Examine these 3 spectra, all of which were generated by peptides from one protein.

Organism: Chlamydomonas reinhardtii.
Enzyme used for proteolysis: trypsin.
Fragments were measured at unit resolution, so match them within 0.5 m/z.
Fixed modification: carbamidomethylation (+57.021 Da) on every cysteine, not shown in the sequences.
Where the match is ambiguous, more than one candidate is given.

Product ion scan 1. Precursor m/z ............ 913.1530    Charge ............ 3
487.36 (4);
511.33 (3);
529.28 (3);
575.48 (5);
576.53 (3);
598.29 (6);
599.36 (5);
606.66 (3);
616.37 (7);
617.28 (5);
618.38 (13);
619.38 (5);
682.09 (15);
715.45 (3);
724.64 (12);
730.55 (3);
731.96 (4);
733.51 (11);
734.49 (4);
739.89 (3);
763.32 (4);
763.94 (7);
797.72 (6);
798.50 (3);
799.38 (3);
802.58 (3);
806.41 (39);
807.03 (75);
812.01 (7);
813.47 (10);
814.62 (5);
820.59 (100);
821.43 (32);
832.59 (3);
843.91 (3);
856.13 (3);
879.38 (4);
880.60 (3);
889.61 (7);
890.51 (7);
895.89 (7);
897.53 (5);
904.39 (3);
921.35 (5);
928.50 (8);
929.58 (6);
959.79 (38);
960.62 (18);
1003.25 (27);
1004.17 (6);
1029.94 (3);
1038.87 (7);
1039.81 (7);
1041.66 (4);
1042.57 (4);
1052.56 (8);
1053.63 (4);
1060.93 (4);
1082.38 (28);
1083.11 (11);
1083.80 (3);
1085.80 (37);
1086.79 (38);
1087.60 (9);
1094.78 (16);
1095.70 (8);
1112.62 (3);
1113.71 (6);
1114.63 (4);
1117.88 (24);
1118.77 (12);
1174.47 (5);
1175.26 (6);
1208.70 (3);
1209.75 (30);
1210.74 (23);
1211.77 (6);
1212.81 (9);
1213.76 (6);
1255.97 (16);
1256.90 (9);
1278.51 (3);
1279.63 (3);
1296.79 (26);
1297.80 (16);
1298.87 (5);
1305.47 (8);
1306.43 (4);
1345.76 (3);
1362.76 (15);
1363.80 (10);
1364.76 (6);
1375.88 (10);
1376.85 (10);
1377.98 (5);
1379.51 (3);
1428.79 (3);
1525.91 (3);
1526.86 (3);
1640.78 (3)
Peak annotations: {"618.38": "y5", "832.59": "y7 +VD", "1052.56": "y9 +YG", "1362.76": "y12 +PNV", "682.09": "y12²⁺", "1525.91": "y13 +Y", "959.79": "y17²⁺", "1082.38": "y20²⁺ +SAS", "1117.88": "y21²⁺ +A", "1255.97": "y23²⁺ +YL", "575.48": "b5", "820.59": "b8 +SAS", "1113.71": "b11 +PPV", "1212.81": "b12 +V", "1375.88": "b13 +Y", "733.51": "b7 or y6", "1003.25": "y18²⁺ or b19²⁺", "619.38": "y5 iso1", "821.43": "b8 iso1", "1053.63": "y9 iso1", "1114.63": "b11 iso1", "1213.76": "b12 iso1", "1363.80": "y12 iso1", "1376.85": "b13 iso1", "1526.86": "y13 iso1"}
First choice: KVYLASASPPVVYPNVYGVDMPSRK
Assignment confidence: near certain, 99%

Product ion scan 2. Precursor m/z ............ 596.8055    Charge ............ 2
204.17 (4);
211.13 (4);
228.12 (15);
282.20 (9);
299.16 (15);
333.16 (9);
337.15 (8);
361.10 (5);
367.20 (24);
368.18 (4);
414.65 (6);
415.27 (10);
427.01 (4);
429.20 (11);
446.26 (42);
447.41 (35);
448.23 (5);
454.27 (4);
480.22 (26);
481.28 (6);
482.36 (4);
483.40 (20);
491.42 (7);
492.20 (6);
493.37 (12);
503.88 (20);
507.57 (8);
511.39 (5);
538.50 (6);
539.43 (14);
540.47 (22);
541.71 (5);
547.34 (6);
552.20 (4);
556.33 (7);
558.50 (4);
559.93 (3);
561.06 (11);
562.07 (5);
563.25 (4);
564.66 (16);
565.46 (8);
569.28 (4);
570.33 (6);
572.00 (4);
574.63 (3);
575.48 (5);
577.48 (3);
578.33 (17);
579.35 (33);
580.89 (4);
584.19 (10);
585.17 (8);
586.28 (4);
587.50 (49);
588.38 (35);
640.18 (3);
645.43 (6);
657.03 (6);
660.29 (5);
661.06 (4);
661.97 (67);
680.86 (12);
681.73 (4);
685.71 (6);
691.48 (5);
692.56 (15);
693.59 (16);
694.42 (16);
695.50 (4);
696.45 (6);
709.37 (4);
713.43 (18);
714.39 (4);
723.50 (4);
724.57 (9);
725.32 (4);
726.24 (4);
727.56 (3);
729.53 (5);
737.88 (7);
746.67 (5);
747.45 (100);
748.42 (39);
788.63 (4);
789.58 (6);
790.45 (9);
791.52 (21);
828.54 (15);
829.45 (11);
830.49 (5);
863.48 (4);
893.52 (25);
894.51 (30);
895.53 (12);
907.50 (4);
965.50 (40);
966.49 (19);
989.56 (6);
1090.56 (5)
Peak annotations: {"204.17": "y2 +GK", "333.16": "y3 +E", "480.22": "y4 +F", "579.35": "y5 +V", "747.45": "y7 +PA", "894.51": "y8 +M[Oxidation]", "965.50": "y9 +A", "483.40": "y9²⁺", "540.47": "y10²⁺ +N", "228.12": "b2 +LN", "299.16": "b3 +A", "446.26": "b4 +M[Oxidation]", "713.43": "b7 +PAV", "989.56": "b9 +FE", "211.13": "b2-NH3", "282.20": "b3-NH3", "429.20": "b4-NH3", "696.45": "b7-NH3", "587.50": "parent-H2O²⁺", "481.28": "y4 iso1", "714.39": "b7 iso1", "748.42": "y7 iso1", "895.53": "y8 iso1", "966.49": "y9 iso1"}
First choice: LNAM[Oxidation]PAVFEGK
Assignment confidence: near certain, 99%

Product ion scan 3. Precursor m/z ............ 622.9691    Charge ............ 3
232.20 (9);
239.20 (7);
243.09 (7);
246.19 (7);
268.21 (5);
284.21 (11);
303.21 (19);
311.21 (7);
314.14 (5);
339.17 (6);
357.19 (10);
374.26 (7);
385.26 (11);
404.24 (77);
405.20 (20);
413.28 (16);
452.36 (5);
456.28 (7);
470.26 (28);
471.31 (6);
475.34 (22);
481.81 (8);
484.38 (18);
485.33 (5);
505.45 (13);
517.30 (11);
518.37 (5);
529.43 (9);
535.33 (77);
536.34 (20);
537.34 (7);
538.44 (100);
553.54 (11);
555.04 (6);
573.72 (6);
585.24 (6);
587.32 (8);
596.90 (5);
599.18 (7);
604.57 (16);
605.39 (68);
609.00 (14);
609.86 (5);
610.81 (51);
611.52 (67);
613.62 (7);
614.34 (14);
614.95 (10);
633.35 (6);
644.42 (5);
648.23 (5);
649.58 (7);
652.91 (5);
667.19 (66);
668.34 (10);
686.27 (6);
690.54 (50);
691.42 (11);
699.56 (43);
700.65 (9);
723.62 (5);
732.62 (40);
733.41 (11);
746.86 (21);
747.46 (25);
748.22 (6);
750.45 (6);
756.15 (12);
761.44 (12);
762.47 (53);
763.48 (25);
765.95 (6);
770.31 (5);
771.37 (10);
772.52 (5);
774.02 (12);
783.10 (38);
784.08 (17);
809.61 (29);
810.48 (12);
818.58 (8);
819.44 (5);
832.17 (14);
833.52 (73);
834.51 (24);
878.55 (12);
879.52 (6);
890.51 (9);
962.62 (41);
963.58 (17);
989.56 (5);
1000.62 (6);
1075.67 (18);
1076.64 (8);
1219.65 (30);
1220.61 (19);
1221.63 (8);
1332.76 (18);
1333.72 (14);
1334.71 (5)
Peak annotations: {"232.20": "y2 +GR", "303.21": "y3 +A", "404.24": "y4 +T", "535.33": "y5 +M", "268.21": "y5²⁺", "878.55": "y8 +DDL", "699.56": "y12²⁺", "756.15": "y13²⁺ +I", "357.19": "b4", "470.26": "b5 +I", "633.35": "b6 +Y", "761.44": "b7 +Q", "890.51": "b8 +E", "989.56": "b9 +V", "1219.65": "b11 +DD", "1332.76": "b12 +L", "667.19": "b12²⁺", "732.62": "b13²⁺ +M", "783.10": "b14²⁺ +T", "818.58": "b15²⁺ +A", "517.30": "y5-H2O", "609.00": "y11-H2O²⁺", "690.54": "y12-H2O²⁺", "339.17": "b4-H2O", "452.36": "b5-H2O", "774.02": "b14-H2O²⁺", "809.61": "b15-H2O²⁺", "605.39": "a6", "405.20": "y4 iso1", "471.31": "b5 iso1", "536.34": "y5 iso1", "879.52": "y8 iso1", "1220.61": "b11 iso1", "1333.72": "b12 iso1"}
First choice: ADGLIYQEVDDLMTAGR
Assignment confidence: near certain, 99%

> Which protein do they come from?
amidophosphoribosyltransferase (CHLRE_05g234638v5, A0A2K3DSL4).

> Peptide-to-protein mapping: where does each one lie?
LNAMPAVFEGK (440-450), KVYLASASPPVVYPNVYGVDMPSRK (479-503), ADGLIYQEVDDLMTAGR (521-537).

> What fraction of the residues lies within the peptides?
The peptides include 53 of the 598 residues of the protein (9%).